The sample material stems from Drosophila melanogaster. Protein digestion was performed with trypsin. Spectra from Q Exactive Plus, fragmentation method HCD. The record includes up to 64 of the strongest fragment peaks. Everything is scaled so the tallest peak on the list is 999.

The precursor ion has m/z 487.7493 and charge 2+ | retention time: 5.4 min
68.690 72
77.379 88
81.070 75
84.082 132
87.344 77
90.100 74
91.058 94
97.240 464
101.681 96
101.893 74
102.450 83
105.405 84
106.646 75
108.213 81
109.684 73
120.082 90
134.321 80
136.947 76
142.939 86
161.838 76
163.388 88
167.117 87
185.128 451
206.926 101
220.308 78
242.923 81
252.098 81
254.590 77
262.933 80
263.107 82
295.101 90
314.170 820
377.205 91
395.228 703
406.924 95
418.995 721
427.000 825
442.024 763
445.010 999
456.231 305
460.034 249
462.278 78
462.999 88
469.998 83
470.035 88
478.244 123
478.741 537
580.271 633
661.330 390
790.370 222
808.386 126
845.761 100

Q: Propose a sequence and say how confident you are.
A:
  R(+10)IDHEER(+10)	very likely, 95%

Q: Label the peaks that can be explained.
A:
* 167.117 = y1-H2O
* 185.128 = y1
* 314.170 = y2
* 395.228 = b3
* 478.741 = p-H2O²⁺
* 580.271 = y4
* 661.330 = b5
* 790.370 = b6
* 808.386 = y6

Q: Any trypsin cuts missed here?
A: No missed sites.

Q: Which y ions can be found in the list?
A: y1, y2, y4 and y6.